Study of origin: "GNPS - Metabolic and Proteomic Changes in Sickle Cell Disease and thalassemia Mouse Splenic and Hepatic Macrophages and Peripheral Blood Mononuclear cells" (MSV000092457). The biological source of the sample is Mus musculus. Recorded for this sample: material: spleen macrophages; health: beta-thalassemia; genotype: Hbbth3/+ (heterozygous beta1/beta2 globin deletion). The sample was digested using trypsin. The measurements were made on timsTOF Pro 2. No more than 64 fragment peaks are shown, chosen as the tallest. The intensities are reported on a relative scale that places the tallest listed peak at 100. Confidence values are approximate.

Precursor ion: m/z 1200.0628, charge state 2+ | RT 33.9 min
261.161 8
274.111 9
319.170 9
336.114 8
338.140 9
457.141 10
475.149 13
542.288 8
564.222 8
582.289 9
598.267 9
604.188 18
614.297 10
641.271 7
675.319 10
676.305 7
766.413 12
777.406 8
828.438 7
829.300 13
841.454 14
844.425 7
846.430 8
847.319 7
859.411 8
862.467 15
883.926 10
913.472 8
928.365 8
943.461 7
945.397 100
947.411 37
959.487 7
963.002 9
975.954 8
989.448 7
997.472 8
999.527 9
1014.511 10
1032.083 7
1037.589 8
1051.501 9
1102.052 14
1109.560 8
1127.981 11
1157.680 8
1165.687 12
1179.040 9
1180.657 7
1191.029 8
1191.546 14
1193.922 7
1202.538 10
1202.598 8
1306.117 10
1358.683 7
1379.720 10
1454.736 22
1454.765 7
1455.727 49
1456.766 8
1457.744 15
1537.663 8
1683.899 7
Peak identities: 862.467 y7, 1454.736 y12, 777.406 y13++ +V, 841.454 y14++ +K, 963.002 y16++ +EN, 475.149 b4, 604.188 b5 +E, 945.397 b8 +NKV, 1537.663 b13, 457.141 b4-H2O, 829.300 b7-NH3, 928.365 b8-NH3, 1191.546 parent-NH3++
First choice: C[Pyro-carbamidomethyl]TTEENKVPYFNAPVYLENK
How sure: very weak
Neutral mass: 2398.111 Da